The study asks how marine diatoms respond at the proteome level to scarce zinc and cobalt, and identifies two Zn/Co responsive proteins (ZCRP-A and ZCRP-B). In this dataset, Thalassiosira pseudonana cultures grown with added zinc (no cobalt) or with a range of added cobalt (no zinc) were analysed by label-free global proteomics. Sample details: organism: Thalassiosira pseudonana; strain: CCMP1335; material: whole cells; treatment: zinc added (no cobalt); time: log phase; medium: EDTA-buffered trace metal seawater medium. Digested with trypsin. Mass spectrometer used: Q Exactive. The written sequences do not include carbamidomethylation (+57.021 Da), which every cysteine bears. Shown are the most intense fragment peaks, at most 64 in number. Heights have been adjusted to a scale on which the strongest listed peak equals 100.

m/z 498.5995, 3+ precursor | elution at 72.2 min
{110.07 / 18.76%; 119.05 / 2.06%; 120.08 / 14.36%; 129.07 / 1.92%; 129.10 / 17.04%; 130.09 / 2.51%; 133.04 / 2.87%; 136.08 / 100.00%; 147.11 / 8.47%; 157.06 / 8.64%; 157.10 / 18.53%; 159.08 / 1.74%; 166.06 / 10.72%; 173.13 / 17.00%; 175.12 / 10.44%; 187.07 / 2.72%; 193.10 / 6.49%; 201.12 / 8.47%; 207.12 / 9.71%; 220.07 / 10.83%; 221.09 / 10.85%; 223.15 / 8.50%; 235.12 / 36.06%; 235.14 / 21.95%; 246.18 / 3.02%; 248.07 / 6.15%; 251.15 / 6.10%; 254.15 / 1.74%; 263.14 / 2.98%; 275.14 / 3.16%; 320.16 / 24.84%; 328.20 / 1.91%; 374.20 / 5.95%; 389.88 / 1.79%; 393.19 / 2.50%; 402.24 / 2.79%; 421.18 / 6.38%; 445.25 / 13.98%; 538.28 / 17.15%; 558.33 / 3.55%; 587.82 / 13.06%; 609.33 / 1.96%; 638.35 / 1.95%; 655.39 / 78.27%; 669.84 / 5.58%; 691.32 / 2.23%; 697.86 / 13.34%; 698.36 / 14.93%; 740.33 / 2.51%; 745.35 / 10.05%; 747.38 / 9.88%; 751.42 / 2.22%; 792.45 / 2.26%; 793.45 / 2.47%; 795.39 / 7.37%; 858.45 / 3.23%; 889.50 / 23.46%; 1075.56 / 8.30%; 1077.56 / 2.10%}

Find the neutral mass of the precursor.
1492.777 Da. Working: subtract the proton mass 1.00728 from the m/z, then multiply by 3.

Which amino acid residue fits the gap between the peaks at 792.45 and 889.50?
The residue mass of proline (P) is 97.05, which matches the gap of 97.05.

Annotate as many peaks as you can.
136.08 Y immonium | 655.39 y6 | 235.12 PH internal | 320.16 b3 | 889.50 y8 | 235.14 YV-CO internal | 110.07 H immonium | 157.10 b2 | 538.28 y10 2+ | 129.10 a2 | 698.36 y13 2+ 13C | 445.25 y8 2+ | 697.86 y13 2+ | 587.82 y11 2+ | 221.09 GY internal | 175.12 y1 | 207.12 PH-CO internal | 1075.56 y10 | 193.10 GY-CO internal | 421.18 GEPH internal | 558.33 y5 | 263.14 YV internal | 402.24 y3 | 187.07 GE internal | 792.45 y7 | 328.20 y6 2+ | 159.08 GE-CO internal

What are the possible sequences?
VGYVGEPHPGVVQR - 99%

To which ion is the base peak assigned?
m/z 136.08 is labelled Y immonium, which refers to the immonium ion of tyrosine.

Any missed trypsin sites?
No, none.

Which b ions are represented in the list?
b2 and b3.

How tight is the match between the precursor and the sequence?
The error is -1.3 ppm relative to the theoretical m/z of 498.6002.